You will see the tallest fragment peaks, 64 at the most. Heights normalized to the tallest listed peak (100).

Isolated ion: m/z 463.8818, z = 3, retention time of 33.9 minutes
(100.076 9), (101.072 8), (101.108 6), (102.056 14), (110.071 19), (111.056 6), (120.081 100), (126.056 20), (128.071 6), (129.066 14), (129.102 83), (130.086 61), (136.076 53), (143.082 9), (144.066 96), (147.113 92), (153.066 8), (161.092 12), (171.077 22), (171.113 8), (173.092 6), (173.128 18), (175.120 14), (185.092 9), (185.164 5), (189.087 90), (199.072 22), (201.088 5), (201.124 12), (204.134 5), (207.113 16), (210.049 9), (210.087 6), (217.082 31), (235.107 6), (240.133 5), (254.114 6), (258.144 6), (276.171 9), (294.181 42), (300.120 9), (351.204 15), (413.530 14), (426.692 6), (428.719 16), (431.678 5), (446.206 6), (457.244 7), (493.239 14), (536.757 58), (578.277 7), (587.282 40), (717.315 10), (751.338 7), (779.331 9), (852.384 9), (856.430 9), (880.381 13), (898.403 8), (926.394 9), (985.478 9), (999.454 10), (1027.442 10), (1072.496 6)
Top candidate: DTTSENREYFK, high
Formula: C59H88N16O23
Calculated monoisotopic mass: 1388.6208 Da
Precursor error: +2.0 ppm
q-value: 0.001
Measured neutral mass: 1388.624 Da
Peaks accounted for: {"immonium F": 120.08, "y1": 147.11, "a2": 189.09, "y1-H2O": 129.10, "y1-NH3": 130.09, "y8++": 536.76, "immonium Y": 136.08, "y2": 294.18, "y9++": 587.28, "b2": 217.08, "b2-H2O": 199.07, "y6++": 428.72, "immonium E": 102.06, "y7++": 493.24, "y7": 985.48, "b3-H2O": 300.12, "y2-H2O": 276.17, "y6": 856.43, "y9-H2O++": 578.28, "y3": 457.24, "immonium K": 101.11, "y8": 1072.50}

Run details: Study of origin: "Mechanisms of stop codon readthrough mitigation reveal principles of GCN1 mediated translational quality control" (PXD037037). Organisms in this study: Caenorhabditis elegans and Homo sapiens. The peptides result from digestion with trypsin. Which instrument and fragmentation? Q Exactive HF and HCD.